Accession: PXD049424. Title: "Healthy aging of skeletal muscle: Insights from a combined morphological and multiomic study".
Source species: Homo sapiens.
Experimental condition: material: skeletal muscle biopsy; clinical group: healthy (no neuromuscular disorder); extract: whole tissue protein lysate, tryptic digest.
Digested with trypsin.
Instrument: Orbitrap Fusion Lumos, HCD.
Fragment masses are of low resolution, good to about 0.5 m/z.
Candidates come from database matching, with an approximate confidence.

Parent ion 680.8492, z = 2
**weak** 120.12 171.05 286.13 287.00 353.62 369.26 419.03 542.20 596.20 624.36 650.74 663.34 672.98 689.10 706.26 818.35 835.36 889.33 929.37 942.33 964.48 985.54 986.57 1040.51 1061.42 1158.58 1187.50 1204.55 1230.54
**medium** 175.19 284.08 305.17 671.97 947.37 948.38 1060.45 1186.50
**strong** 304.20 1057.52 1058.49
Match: LGLLEEMRDER (99%)
Modifications: none | Formula: C56H97N17O20S | Error: +1.6 ppm | Share of listed intensity explained: 89% | Bonds covered: 9 of 10 | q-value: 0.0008 | Cleavage: one end was not made by the enzyme
Explained peaks: 175.19 y1; 304.20 y2; 419.03 y3; 706.26 y5; 353.62 y5(2+); 835.36 y6; 964.48 y7; 624.36 y10(2+); 171.05 b2; 284.08 b3; 942.33 b8; 1057.52 b9; 1186.50 b10; 286.13 y2-18; 287.00 y2-17; 818.35 y6-17; 947.37 y7-17; 1060.45 y8-17; 1230.54 y10-17; 1040.51 b9-17; 369.26 a4; 1158.58 a10; 671.97 parent-18(2+); 948.38 y7-17 13C; 1058.49 b9 13C; 1061.42 y8-17 13C; 1187.50 b10 13C